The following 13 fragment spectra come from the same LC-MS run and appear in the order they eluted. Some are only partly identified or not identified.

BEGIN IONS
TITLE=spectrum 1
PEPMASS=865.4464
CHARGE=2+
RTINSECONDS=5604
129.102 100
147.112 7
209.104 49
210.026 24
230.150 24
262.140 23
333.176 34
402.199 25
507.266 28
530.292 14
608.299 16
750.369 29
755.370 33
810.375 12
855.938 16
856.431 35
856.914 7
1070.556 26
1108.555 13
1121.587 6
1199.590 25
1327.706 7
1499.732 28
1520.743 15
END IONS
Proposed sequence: TKGDKETTIFFQADK at M+1
Confidence: confident
Not ruled out: nothing close
Annotated peaks: y1-H2O = 129.10, y1 = 147.11, b2 = 230.15, y2 = 262.14, y3 = 333.18, b4 = 402.20, b5 = 530.29, y5 = 608.30, y13++ = 750.37, y6 = 755.37, precursor-H2O++ = 855.94, precursor-NH3++ = 856.43, y9 = 1070.56, b10 = 1121.59, y10 = 1199.59, y13 = 1499.73

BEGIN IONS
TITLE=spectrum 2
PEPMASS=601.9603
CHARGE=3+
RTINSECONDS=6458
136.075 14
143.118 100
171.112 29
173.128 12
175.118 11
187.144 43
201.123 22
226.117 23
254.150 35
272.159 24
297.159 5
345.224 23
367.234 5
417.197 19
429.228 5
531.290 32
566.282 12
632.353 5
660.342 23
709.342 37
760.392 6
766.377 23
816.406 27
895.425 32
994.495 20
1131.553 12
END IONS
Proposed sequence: QAPQVSYDGPGTAADGLR at M+1
Confidence: fairly confident
Not ruled out: nothing close
Annotated peaks: Y immonium = 136.08, y1 = 175.12, b3 = 297.16, y3 = 345.22, y9++ = 429.23, y5 = 531.29, y8 = 760.39

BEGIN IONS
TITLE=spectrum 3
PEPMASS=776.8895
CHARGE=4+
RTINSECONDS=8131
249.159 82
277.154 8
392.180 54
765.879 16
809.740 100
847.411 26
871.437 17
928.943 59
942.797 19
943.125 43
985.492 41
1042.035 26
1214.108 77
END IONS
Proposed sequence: YLDVGQPYQDNSKRPLNEEFVLNHAR at M+2
Confidence: tentative
Not ruled out: nothing close
Annotated peaks: a2 = 249.16, b2 = 277.15, b3 = 392.18, y20+++ = 809.74, y22+++ = 871.44, y24+++ = 942.80, y24+++ 13C = 943.13, y20++ = 1214.11

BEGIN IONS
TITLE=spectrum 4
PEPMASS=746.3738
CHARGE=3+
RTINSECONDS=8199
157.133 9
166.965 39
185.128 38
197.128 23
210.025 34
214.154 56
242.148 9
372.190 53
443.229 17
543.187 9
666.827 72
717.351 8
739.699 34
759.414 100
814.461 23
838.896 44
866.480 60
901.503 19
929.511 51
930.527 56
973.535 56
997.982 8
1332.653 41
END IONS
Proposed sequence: QLFAVNETPQGHASSFSISSK at M+2
Confidence: tentative
Not ruled out: nothing close
Annotated peaks: a2 = 214.15, b2 = 242.15, b3-NH3 = 372.19, b4-NH3 = 443.23, y13++ = 666.83, y14++ = 717.35, precursor-H2O+++ = 739.70, y16++ = 838.90, y13 = 1332.65

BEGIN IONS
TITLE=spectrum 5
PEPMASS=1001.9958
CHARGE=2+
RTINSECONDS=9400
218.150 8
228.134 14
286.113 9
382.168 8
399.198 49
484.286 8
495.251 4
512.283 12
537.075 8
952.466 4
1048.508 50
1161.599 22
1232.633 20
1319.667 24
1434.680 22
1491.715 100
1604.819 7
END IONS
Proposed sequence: INGNIGN(deam)SALGSSIEEEVAK
Confidence: fairly confident
Not ruled out: nothing close
Annotated peaks: y2 = 218.15, b2 = 228.13, internal-NGN = 286.11, b4-NH3 = 382.17, b4 = 399.20, a5 = 484.29, b5-NH3 = 495.25, b5 = 512.28, y10 = 1048.51, y11 = 1161.60, y12 = 1232.63, y13 = 1319.67, y15 = 1491.72

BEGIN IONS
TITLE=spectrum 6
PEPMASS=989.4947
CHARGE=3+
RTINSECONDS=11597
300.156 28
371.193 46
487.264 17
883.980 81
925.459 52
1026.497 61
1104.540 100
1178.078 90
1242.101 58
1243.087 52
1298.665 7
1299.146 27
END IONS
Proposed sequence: AVEALQFGVAMPRPGYNVFVM(ox)GEPGTGR
Confidence: fairly confident
Not ruled out: AVEALQFGVAMPRPGYNVYVMGEPGTGR - doubtful
More than one sequence is compatible with the scan.
Annotated peaks (best match): b3 = 300.16, b4 = 371.19, y5 = 487.26, y17++ = 925.46, y19++ = 1026.50, y21++ = 1104.54, y22++ = 1178.08, y23++ = 1242.10

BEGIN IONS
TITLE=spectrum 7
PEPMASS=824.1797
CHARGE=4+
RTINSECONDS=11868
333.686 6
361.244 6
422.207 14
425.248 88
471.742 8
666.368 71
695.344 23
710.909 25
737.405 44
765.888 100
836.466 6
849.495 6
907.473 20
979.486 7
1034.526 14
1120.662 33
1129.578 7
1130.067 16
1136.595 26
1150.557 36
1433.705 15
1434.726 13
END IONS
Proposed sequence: HAPHTLADVLGVWDRPYSLEQAVAPSAHVR at M+1
Confidence: tentative
Not ruled out: nothing close
Annotated peaks: y6++ = 333.69, b8++ = 422.21, b9++ = 471.74, y6 = 666.37, y7 = 737.41, y8 = 836.47, b20++ = 1129.58

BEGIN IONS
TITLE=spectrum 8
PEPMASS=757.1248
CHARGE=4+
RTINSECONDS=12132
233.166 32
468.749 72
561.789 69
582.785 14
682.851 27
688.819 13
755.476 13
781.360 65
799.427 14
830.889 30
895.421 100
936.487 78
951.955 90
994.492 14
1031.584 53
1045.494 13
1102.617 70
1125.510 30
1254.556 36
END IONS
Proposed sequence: SLDDRVLHWIEVGQPDADRLTWC(cam)SR at M+1
Confidence: fairly confident
Not ruled out: nothing close
Annotated peaks: b8++ = 468.75, b9++ = 561.79, y9++ = 582.79, b11++ = 682.85, y11++ = 688.82, y13++ = 781.36, b7 = 799.43, y14++ = 830.89, y15++ = 895.42, b8 = 936.49, y16++ = 951.96

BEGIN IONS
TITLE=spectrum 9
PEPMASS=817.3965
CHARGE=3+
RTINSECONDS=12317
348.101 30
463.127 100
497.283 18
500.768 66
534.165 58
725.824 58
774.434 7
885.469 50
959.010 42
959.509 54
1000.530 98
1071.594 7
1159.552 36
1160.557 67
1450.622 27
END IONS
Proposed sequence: C(pyrocam)GFDAFAIRADKDPEDALQSLK
Confidence: tentative
Not ruled out: nothing close
Annotated peaks: b3 = 348.10, b4 = 463.13, y9++ = 500.77, b5 = 534.17, b13++ = 725.82, y7 = 774.43, y16++ = 885.47, y17++ = 959.01, y17++ 13C = 959.51, y9 = 1000.53

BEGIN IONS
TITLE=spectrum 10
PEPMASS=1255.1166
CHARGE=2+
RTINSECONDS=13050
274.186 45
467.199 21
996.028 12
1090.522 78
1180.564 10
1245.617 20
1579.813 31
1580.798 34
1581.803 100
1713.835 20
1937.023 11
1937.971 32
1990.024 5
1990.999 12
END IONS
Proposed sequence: NM(ox)GNSPVTISQALHSYFAVSDVR
Confidence: doubtful
Not ruled out: NMGN(deam)TPVTISQALHSYFAVSDVR at M+1 - doubtful; N(deam)MGNTPVTISQALHSYFAVSDVR at M+1 - doubtful; NMGNTPVTISQALHSYFAVSDVR at M+2 - doubtful
Annotated peaks (best match): y2 = 274.19, y10 = 1180.56, y14 = 1579.81, y18 = 1990.02

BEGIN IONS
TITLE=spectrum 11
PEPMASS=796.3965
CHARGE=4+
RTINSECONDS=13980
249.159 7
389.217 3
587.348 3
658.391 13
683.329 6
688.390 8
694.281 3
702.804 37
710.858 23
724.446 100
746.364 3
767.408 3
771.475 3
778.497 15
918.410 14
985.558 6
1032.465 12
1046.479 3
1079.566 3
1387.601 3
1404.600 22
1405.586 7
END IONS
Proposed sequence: YLQADFDKVSIASLLLPSGMNGDEDLNQK at M+1
Confidence: tentative
Not ruled out: nothing close
Annotated peaks: a2 = 249.16, y3 = 389.22, y13-NH3++ = 694.28, y13++ = 702.80, b13-H2O++ = 710.86, y6 = 746.36, b14-H2O++ = 767.41, y8 = 918.41, y9 = 1032.47, y13 = 1404.60

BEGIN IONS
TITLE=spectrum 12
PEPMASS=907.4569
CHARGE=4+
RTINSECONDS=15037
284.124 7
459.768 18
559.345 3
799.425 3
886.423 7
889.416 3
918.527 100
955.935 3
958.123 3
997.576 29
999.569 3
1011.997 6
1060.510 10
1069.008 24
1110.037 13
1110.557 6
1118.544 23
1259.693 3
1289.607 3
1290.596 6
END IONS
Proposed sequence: QSWHSFIPYTDRIDYLGGVMNNLPYVLAVEK at M+1
Confidence: tentative
Not ruled out: nothing close
Annotated peaks: y8++ = 459.77, y5 = 559.35, b7 = 886.42, y8 = 918.53, b16++ = 1012.00, b18++ = 1069.01, b19-NH3++ = 1110.04, b19++ = 1118.54, y11 = 1259.69, b22-NH3++ = 1289.61

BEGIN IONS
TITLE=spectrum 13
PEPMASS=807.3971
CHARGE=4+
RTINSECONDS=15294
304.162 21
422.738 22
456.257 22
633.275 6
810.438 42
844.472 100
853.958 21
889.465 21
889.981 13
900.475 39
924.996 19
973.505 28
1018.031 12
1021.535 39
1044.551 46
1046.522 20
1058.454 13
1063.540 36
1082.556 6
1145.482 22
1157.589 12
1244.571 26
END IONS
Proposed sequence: EGMMAIEADIEDAAASPIFAKYPTVLADER at M+2
Confidence: fairly confident
Not ruled out: nothing close
Annotated peaks: y2 = 304.16, b6 = 633.28, y14++ = 810.44, y15++ = 853.96, y16++ = 889.47, y8 = 900.48, y17++ = 925.00, y19++ = 1018.03, y9-NH3 = 1046.52, y9 = 1063.54, y20++ = 1082.56

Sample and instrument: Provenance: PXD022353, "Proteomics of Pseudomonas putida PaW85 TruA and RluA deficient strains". Material from Pseudomonas putida KT2440 was analysed. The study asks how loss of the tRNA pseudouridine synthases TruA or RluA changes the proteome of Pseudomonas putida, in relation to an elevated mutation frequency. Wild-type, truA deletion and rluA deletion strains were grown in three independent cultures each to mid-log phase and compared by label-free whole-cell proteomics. Experimental condition: strain: PaW85 (KT2440 isogenic); material: whole cells; genotype: wild type; medium: M9 glucose + casamino acids; time: mid-log phase. For digestion, trypsin was used. Measured on LTQ Orbitrap XL.